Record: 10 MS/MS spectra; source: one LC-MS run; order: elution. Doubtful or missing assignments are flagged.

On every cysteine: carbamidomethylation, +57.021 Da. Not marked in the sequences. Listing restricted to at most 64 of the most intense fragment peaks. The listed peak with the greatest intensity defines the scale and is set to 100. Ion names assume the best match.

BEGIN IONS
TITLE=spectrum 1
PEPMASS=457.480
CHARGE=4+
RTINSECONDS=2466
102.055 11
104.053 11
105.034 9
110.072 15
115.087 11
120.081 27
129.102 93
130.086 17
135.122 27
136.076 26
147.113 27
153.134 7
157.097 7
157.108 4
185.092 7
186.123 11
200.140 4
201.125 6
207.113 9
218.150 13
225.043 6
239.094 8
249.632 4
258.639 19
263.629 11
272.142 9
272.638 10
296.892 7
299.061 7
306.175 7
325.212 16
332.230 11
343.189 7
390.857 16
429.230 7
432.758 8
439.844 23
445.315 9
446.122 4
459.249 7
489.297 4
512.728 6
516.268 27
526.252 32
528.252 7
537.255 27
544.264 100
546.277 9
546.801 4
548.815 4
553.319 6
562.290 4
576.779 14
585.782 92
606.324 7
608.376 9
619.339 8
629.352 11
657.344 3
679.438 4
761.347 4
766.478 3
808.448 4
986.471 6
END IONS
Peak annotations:
102.06 imm. E
104.05 imm. M
110.07 imm. H
129.10 y1-18
130.09 y1-17
147.11 y1
157.10 int(PS-28)
185.09 int(PS)
200.14 y2-18
201.13 y2-17
218.15 y2
263.63 b4-18^2
272.64 b4^2
343.19 b2
390.86 y10^3
429.23 a3
516.27 a4
526.25 b4-18
528.25 y9-18^2
537.26 y9^2
544.26 b4
576.78 y10-18^2
585.78 y10^2
606.32 y5
629.35 a5
657.34 b5
986.47 y8
Putative IDs:
- RWNSLPSENHKEMAK (high, 99%)
Molecular formula: C78H123N25O24S
Theoretical neutral mass: 1825.8894 Da
Taxon: Homo sapiens
Measured neutral mass: 1825.891 Da

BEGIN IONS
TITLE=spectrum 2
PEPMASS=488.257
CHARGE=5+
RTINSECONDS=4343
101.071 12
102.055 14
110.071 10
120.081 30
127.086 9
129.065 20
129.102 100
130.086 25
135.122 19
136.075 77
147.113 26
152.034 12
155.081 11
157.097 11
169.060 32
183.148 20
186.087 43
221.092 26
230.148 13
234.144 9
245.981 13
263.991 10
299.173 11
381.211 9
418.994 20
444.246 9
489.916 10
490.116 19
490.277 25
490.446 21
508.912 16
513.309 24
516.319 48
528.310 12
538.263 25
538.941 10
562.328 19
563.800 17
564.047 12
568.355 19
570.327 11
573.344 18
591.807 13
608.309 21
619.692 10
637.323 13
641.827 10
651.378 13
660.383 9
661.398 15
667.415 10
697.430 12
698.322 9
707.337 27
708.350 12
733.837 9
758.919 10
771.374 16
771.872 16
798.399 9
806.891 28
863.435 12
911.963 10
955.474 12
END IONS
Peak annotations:
101.07 imm. Q
102.06 imm. E
110.07 imm. H
129.10 y1-18
130.09 y1-17
147.11 y1
169.06 b2-17
186.09 b2
299.17 b3
528.31 b5
538.26 y13^3
608.31 y15^3
637.32 y16^3
641.83 y10^2
707.34 y11^2
771.37 y12^2
771.87 b14^2
806.89 y13^2
863.44 y14^2
911.96 y15^2
955.47 y16^2
Putative IDs:
- GQLTKSPLAQMEEERREHVAK (high, 99%)
Molecular formula: C102H173N33O34S
Theoretical neutral mass: 2436.2543 Da
Taxon: Homo sapiens
Measured neutral mass: 2436.249 Da

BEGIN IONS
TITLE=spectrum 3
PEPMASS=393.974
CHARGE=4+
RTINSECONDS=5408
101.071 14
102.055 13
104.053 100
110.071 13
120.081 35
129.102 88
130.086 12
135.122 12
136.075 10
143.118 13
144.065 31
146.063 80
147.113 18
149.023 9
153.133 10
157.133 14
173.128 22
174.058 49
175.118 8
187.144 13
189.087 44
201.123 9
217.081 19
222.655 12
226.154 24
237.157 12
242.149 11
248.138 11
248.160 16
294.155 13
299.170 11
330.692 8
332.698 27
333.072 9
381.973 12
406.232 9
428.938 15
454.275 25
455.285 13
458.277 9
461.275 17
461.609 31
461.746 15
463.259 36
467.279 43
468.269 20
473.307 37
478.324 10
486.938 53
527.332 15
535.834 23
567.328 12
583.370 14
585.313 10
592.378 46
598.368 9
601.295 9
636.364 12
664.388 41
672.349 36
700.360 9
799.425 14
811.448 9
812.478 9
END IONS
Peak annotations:
104.05 imm. M
129.10 y1-18
130.09 y1-17
146.06 a1
147.11 y1
174.06 b1
237.16 y4^2
248.16 y2
428.94 y11^3
467.28 y12^3
473.31 y4
478.32 y8^2
535.83 y9^2
583.37 y10-18^2
592.38 y10^2
Putative IDs:
- [Acetyl]-MDTLDRVVKPKTK (high, 99%)
Molecular formula: C68H121N19O21S
Theoretical neutral mass: 1571.8705 Da
Taxon: Homo sapiens
Measured neutral mass: 1571.867 Da

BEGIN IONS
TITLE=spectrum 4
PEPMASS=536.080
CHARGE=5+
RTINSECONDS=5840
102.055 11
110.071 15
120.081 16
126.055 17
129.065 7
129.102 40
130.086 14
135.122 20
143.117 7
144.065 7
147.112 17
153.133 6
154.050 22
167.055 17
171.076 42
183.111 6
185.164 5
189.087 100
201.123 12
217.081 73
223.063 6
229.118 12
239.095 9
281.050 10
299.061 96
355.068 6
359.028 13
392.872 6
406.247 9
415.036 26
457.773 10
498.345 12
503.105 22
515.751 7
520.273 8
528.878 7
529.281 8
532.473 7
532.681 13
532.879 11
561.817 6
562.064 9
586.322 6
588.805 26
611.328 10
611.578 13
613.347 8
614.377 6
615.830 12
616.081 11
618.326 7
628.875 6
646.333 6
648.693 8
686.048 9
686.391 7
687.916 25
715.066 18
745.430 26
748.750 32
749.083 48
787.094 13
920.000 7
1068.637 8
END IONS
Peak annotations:
102.06 imm. E
110.07 imm. H
129.10 y1-18
130.09 y1-17
147.11 y1
189.09 a2
217.08 b2
392.87 y10^3
406.25 y3
520.27 y9^2
532.68 parent-17^5
532.88 parent-17^5 iso1
588.81 y10^2
618.33 y5
715.07 y19^3
748.75 y20^3
749.08 y20^3 iso1
787.09 y21^3
Putative IDs:
- SETDTSLIRGLVLDHGARHPDMKK (fairly high, 90%)
Molecular formula: C113H190N36O37S
Theoretical neutral mass: 2675.3813 Da
Taxon: Homo sapiens
Measured neutral mass: 2675.364 Da

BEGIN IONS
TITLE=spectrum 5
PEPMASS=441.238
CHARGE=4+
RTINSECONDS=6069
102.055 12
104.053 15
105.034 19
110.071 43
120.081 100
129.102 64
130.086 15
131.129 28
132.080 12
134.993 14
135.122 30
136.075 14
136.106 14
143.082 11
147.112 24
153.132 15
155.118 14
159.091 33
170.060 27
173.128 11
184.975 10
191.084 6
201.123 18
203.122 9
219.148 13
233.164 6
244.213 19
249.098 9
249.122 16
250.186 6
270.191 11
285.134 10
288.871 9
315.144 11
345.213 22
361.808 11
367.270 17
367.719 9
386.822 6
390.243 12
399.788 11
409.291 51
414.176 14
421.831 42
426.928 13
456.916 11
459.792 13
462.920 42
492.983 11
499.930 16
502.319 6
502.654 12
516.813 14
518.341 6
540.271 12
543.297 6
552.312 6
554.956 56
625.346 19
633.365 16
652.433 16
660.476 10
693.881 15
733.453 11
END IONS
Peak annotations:
102.06 imm. E
110.07 imm. H
120.08 imm. F
129.10 y1-18
130.09 y1-17
147.11 y1
219.15 a2
390.24 y3
414.18 int(FEH)
462.92 y11^3
518.34 y4
543.30 y9-17^2
554.96 y13^3
625.35 y10^2
633.37 y5
693.88 y11^2
Putative IDs:
- VFEHFLENLDKSRK (high, 99%)
Molecular formula: C80H124N22O23
Theoretical neutral mass: 1760.9210 Da
Taxon: Homo sapiens
Measured neutral mass: 1760.923 Da

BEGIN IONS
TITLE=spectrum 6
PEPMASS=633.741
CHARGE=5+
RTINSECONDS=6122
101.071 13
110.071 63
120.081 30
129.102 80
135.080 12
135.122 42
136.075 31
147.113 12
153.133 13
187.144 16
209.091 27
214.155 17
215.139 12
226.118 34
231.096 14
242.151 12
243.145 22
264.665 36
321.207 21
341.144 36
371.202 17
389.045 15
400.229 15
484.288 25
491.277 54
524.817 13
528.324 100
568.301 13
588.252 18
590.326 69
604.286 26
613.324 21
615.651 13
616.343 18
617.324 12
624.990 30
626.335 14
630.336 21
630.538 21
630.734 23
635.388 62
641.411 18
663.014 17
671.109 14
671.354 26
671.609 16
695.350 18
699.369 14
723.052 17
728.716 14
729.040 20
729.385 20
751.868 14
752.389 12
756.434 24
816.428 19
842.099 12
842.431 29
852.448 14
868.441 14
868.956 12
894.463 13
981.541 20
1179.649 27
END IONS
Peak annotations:
101.07 imm. Q
110.07 imm. H
129.10 y1-18
147.11 y1
214.16 int(QL-28)
226.12 b2-17
242.15 int(QL)
243.15 b2
264.67 y4^2
321.21 y5^2
341.14 int(PQD)
371.20 b3
484.29 b4
491.28 y8^2
528.32 y4
568.30 y15^3
590.33 y10^2
617.32 b12-17^2
624.99 b18^3
630.34 parent-17^5
630.54 parent-17^5 iso1
630.73 parent-17^5 iso2
641.41 y5
728.72 b21^3
756.43 y6
842.10 b24^3
842.43 b24^3 iso1
868.44 b17^2
894.46 y25^3
981.54 y8
1179.65 y10
Putative IDs:
- NKQLPSAGPDKNLVTGDHIPTPQDLPQRK (fairly high, 90%)
Molecular formula: C137H226N42O44
Theoretical neutral mass: 3163.6738 Da
Taxon: Homo sapiens
Measured neutral mass: 3163.669 Da

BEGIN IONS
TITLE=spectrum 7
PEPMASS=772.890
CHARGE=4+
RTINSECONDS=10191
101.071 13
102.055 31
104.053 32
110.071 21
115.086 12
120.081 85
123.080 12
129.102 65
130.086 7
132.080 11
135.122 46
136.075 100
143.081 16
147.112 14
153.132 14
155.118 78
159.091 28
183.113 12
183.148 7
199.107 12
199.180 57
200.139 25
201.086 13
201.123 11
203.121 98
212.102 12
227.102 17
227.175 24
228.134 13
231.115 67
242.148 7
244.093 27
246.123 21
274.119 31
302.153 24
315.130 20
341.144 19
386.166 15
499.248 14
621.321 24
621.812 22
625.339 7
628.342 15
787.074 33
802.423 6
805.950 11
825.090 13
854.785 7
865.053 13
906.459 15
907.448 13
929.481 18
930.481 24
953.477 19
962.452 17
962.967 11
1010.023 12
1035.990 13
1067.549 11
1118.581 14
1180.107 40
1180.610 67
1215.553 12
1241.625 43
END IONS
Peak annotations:
102.06 imm. E
104.05 imm. M
110.07 imm. H
120.08 imm. F
129.10 y1-18
130.09 y1-17
136.08 imm. Y
147.11 y1
203.12 a2
231.12 b2
274.12 int(MAA)
302.15 b3
315.13 int(AEN)
386.17 int(AAEN)
621.32 y11^2
802.42 y7
825.09 y21^3
953.48 y25^3
1010.02 y17^2
1067.55 y18^2
1180.61 y20^2
1241.63 y11
Putative IDs:
- VMAAENIPEN[Deamidated]PLKYLYPNIDKDHAFGK (medium, 65%)
- VMAAEN[Deamidated]IPENPLKYLYPNIDKDHAFGK (very low, 20%)
The site of the modification is ambiguous.
Taxon: Homo sapiens
Measured neutral mass: 3087.531 Da

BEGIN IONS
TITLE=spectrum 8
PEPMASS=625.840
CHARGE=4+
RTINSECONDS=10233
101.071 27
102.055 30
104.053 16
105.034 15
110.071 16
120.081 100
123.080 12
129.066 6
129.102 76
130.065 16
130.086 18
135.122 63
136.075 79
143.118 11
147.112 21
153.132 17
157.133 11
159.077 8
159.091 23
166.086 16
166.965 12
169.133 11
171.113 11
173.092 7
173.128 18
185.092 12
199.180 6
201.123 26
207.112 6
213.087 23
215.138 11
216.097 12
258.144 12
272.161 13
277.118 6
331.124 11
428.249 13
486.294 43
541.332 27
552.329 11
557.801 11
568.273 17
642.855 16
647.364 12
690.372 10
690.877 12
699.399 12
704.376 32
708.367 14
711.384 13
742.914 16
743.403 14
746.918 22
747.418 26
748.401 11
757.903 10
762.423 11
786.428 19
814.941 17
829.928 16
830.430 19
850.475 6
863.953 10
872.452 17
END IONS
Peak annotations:
101.07 imm. Q
102.06 imm. E
129.10 y1-18
130.09 y1-17
147.11 y1
258.14 b2
331.12 int(SQD)
428.25 b4
486.29 y4
541.33 b5
642.86 y11^2
690.88 y12-17^2
699.40 y12^2
704.38 b20^3
742.91 y13^2
786.43 y14^2
814.94 y15^2
863.95 y16-17^2
872.45 y16^2
Putative IDs:
- KEGLISQDGSSLEALLRTDPLEK isolated at M+1 (fairly high, 90%)
Molecular formula: C107H183N29O39
Theoretical neutral mass: 2498.3228 Da
Taxon: Homo sapiens
Measured neutral mass: 2499.331 Da (M+1 peak)

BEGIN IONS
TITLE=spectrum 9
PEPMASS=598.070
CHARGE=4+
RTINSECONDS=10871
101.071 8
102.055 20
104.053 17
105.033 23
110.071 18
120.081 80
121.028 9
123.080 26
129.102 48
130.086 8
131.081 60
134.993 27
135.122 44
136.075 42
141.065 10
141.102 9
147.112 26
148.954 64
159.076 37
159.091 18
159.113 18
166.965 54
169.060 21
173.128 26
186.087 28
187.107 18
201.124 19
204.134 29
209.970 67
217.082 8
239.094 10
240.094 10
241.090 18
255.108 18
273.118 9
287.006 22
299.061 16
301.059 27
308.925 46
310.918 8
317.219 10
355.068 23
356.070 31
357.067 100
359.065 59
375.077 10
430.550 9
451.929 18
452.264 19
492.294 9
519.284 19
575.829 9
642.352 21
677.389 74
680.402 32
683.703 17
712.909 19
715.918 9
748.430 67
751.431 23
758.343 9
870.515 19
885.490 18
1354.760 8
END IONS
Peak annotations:
110.07 imm. H
120.08 imm. F
129.10 y1-18
130.09 y1-17
147.11 y1
159.09 imm. W
159.11 y3^2
169.06 b2-17
186.09 b2
187.11 y2-17
204.13 y2
255.11 b3-18
273.12 b3
317.22 y3
451.93 y11^3
452.26 y11^3 iso1
677.39 y11^2
712.91 y12^2
748.43 y13^2
870.52 y7
Putative IDs:
- ANSFTVSSVAAPSWLHRFIIGK isolated at M+1 (fairly high, 90%)
Molecular formula: C111H170N30O29
Theoretical neutral mass: 2387.2750 Da
Taxon: Homo sapiens
Measured neutral mass: 2388.251 Da (M+1 peak)

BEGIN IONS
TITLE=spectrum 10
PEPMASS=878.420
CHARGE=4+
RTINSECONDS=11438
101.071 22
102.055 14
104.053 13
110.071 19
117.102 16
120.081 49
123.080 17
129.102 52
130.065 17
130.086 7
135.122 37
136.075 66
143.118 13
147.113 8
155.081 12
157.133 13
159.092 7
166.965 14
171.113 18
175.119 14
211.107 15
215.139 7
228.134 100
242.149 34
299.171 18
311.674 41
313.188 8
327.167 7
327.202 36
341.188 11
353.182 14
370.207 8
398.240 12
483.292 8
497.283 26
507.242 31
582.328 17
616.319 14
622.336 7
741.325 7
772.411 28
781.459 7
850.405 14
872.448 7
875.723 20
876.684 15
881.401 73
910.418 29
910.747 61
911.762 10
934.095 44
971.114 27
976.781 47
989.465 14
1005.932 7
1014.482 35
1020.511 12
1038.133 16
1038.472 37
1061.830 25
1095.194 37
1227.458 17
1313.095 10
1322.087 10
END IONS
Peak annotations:
101.07 imm. Q
102.06 imm. E
104.05 imm. M
120.08 imm. F
175.12 y1
211.11 b2-17
228.13 b2
242.15 int(VAA)
299.17 int(QVA)
311.67 y5^2
313.19 int(ALQ)
327.20 b3
353.18 int(ASPP)
370.21 int(QVAA)
398.24 b4
507.24 y8^2
622.34 y5
781.46 b8
910.75 y23^3
1038.47 y27^3
1095.19 y29^3
1313.10 y22-18^2
1322.09 y22^2
Putative IDs:
- VQVAALQASPPLDQ[Deamidated]DDRAFEVMDEFDGRSFR (low, 55%)
- VQVAALQASPPLDQDDRAFEVMDEFDGRSFR isolated at M+1 (very low, 30%)
The 1 Da shift has two readings: isotope or deamidation.
Taxon: Homo sapiens
Measured neutral mass: 3509.651 Da

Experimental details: Sampled organism(s): Homo sapiens. Proteomic profiling of the brain-metastatic breast cancer cell line 231-BR, looking for biomarkers and therapeutic targets of brain metastasis. The runs appear to be fractions or samples (S1-S4) with replicate injections. Q-Exactive Plus LC-MS/MS proteomics of cell lysate; S1-S4 are fractions or sample sets, with 'Neg' and 'Pos' probably denoting set labels. Digest: trypsin. Fragmented using HCD.